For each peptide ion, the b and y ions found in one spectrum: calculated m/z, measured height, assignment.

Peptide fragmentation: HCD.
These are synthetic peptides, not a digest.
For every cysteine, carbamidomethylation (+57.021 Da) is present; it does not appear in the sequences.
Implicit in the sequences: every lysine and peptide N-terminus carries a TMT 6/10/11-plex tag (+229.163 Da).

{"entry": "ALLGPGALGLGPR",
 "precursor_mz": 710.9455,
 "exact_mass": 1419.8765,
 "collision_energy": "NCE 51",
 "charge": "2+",
 "ions": {"175.119": [13, "y(1)+"], "272.172": [8, "y(2)+"], "301.207": [100, "b(1)+"], "329.193": [7, "y(3)+"], "342.214": [1, "y(7)++"], "414.291": [39, "b(2)+"], "442.277": [3, "y(4)+"], "499.299": [3, "y(5)+"], "527.375": [13, "b(3)+"], "584.397": [16, "b(4)+"], "612.383": [2, "y(6)+"], "738.471": [8, "b(6)+"], "740.441": [1, "y(8)+"], "809.508": [4, "b(7)+"], "837.494": [2, "y(9)+"], "894.516": [3, "y(10)+"], "1007.600": [1, "y(11)+"]}}

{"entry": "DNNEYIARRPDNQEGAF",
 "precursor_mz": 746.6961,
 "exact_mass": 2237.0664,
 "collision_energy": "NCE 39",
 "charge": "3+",
 "ions": {"166.086": [100, "y(1)+"], "237.123": [20, "y(2)+"], "294.145": [2, "y(3)+"], "345.197": [39, "b(1)+"], "423.187": [1, "y(4)+"], "459.240": [25, "b(2)+"], "573.283": [49, "b(3)+"], "603.309": [8, "b(8)++"], "630.808": [2, "y(11)++"], "681.360": [4, "b(9)++"], "687.350": [2, "y(12)++"], "702.326": [77, "b(4)+"], "729.886": [6, "b(10)++"], "768.881": [10, "y(13)++"], "787.400": [14, "b(11)++"], "844.421": [8, "b(12)++"], "865.389": [30, "b(5)+"], "890.424": [2, "y(15)++"], "947.446": [10, "y(16)++"], "978.473": [8, "b(6)+"], "1001.482": [3, "b(15)++"], "1033.470": [6, "y(9)+"], "1049.510": [4, "b(7)+"], "1189.571": [2, "y(10)+"]}}

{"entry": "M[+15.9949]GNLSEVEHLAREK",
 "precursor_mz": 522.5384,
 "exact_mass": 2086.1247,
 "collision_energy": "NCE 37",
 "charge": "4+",
 "ions": {"328.205": [15, "y(6)+++"], "366.732": [12, "y(4)++"], "371.219": [3, "y(7)+++"], "376.276": [48, "y(1)+"], "377.206": [11, "b(1)+"], "404.242": [7, "y(8)+++"], "423.274": [22, "y(5)++"], "434.227": [9, "b(2)+"], "476.267": [6, "y(10)+++"], "491.803": [80, "y(6)++"], "505.318": [12, "y(2)+"], "548.270": [86, "b(3)+"], "556.325": [93, "y(7)++"], "605.859": [95, "y(8)++"], "661.354": [40, "b(4)+"], "670.380": [88, "y(9)++"], "713.896": [100, "y(10)++"], "732.457": [5, "y(4)+"], "748.386": [11, "b(5)+"], "770.438": [6, "y(11)++"], "827.460": [4, "y(12)++"], "845.541": [4, "y(5)+"], "877.429": [14, "b(6)+"]}}

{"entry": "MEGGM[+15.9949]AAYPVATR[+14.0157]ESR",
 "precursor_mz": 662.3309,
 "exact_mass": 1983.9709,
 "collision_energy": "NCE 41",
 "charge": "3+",
 "ions": {"175.119": [37, "y(1)+"], "262.151": [100, "y(2)+"], "281.159": [6, "y(4)++"], "361.211": [28, "b(1)+"], "367.201": [5, "y(6)++"], "391.194": [11, "y(3)+"], "465.262": [40, "y(8)++"], "490.253": [24, "b(2)+"], "546.793": [14, "y(9)++"], "547.275": [16, "b(3)+"], "582.312": [11, "y(10)++"], "604.296": [63, "b(4)+"], "617.831": [25, "y(11)++"], "662.358": [22, "y(5)+"], "733.395": [5, "y(6)+"], "751.332": [19, "b(5)+"], "822.369": [14, "b(6)+"], "893.406": [13, "b(7)+"], "929.516": [23, "y(8)+"], "1092.580": [5, "y(9)+"]}}

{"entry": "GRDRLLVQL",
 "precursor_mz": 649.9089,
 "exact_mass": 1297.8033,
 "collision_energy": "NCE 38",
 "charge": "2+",
 "ions": {"132.102": [4, "y(1)+"], "260.160": [12, "y(2)+"], "287.192": [5, "b(1)+"], "357.714": [16, "b(4)++"], "359.229": [3, "y(3)+"], "414.256": [8, "b(5)++"], "443.293": [16, "b(2)+"], "470.798": [26, "b(6)++"], "520.332": [46, "b(7)++"], "558.320": [50, "b(3)+"], "584.362": [100, "b(8)++"], "714.421": [4, "b(4)+"], "741.498": [54, "y(6)+"], "856.525": [14, "y(7)+"]}}

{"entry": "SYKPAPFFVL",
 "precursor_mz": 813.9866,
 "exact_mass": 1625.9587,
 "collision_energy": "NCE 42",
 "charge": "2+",
 "ions": {"132.102": [1, "y(1)+"], "231.170": [7, "y(2)+"], "317.202": [16, "b(1)+"], "480.266": [13, "b(2)+"], "503.310": [100, "b(5)++"], "551.837": [11, "b(6)++"], "622.360": [2, "y(5)+"], "625.371": [48, "b(7)++"], "698.905": [9, "b(8)++"], "748.439": [2, "b(9)++"], "837.523": [16, "b(3)+"], "934.576": [2, "b(4)+"], "1005.613": [6, "b(5)+"], "1249.734": [2, "b(7)+"]}}

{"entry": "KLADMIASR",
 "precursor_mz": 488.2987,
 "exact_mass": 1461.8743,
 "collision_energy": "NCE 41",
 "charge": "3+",
 "ions": {"175.119": [46, "y(1)+"], "262.151": [5, "y(2)+"], "294.218": [12, "b(1)++"], "333.188": [5, "y(3)+"], "350.760": [8, "b(2)++"], "386.278": [4, "b(3)++"], "443.792": [100, "b(4)++"], "446.272": [6, "y(4)+"], "509.312": [35, "b(5)++"], "565.854": [11, "b(6)++"], "577.313": [36, "y(5)+"], "587.428": [3, "b(1)+"], "601.373": [4, "b(7)++"], "644.889": [3, "b(8)++"], "692.340": [6, "y(6)+"], "763.377": [7, "y(7)+"], "876.461": [12, "y(8)+"], "886.576": [5, "b(4)+"], "1017.617": [4, "b(5)+"]}}

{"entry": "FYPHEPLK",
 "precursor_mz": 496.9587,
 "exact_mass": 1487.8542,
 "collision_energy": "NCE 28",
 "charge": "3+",
 "ions": {"245.184": [2, "y(2)++"], "293.710": [27, "y(3)++"], "358.231": [1, "y(4)++"], "376.276": [22, "y(1)+"], "377.239": [2, "b(1)+"], "387.710": [68, "b(4)++"], "452.232": [84, "b(5)++"], "475.287": [1, "y(6)++"], "489.360": [12, "y(2)+"], "500.758": [5, "b(6)++"], "540.302": [34, "b(2)+"], "557.300": [1, "b(7)++"], "586.413": [100, "y(3)+"], "637.355": [10, "b(3)+"], "715.455": [10, "y(4)+"], "774.414": [8, "b(4)+"], "903.456": [8, "b(5)+"]}}

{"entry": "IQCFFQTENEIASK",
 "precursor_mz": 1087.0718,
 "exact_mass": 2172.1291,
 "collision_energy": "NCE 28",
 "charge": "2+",
 "ions": {"343.254": [76, "b(1)+"], "376.276": [49, "y(1)+"], "463.308": [78, "y(2)+"], "471.313": [60, "b(2)+"], "534.345": [100, "y(3)+"], "631.344": [40, "b(3)+"], "647.429": [42, "y(4)+"], "776.472": [17, "y(5)+"], "778.412": [42, "b(4)+"], "890.514": [45, "y(6)+"], "915.948": [15, "y(13)++"], "925.480": [46, "b(5)+"], "1019.557": [29, "y(7)+"], "1053.539": [46, "b(6)+"], "1120.605": [54, "y(8)+"], "1154.587": [25, "b(7)+"], "1248.663": [30, "y(9)+"], "1283.629": [24, "b(8)+"], "1395.732": [35, "y(10)+"], "1397.672": [15, "b(9)+"], "1526.715": [21, "b(10)+"], "1542.800": [20, "y(11)+"], "1639.799": [21, "b(11)+"], "1702.831": [14, "y(12)+"], "1710.836": [14, "b(12)+"], "1797.868": [7, "b(13)+"], "1830.889": [13, "y(13)+"]}}

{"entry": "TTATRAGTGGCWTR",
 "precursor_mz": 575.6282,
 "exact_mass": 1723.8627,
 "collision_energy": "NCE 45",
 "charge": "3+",
 "ions": {"175.119": [100, "y(1)+"], "276.167": [13, "y(2)+"], "331.218": [16, "b(1)+"], "380.729": [9, "b(5)++"], "416.248": [3, "b(6)++"], "432.266": [32, "b(2)+"], "462.246": [11, "y(3)+"], "503.303": [37, "b(3)+"], "523.793": [5, "b(9)++"], "552.304": [16, "b(10)++"], "604.350": [14, "b(4)+"], "622.277": [7, "y(4)+"], "632.319": [8, "b(11)++"], "679.298": [10, "y(5)+"], "697.833": [7, "y(13)++"], "736.320": [27, "y(6)+"], "837.367": [11, "y(7)+"], "894.389": [31, "y(8)+"], "965.426": [35, "y(9)+"]}}

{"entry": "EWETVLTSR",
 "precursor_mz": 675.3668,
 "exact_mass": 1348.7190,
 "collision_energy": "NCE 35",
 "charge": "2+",
 "ions": {"175.119": [83, "y(1)+"], "262.151": [17, "y(2)+"], "359.213": [100, "b(1)+"], "363.199": [14, "y(3)+"], "476.283": [14, "y(4)+"], "545.292": [29, "b(2)+"], "575.351": [13, "y(5)+"], "674.335": [61, "b(3)+"], "676.399": [51, "y(6)+"], "775.382": [75, "b(4)+"], "805.441": [21, "y(7)+"], "874.451": [66, "b(5)+"], "987.535": [27, "b(6)+"], "991.521": [47, "y(8)+"], "1088.583": [6, "b(7)+"]}}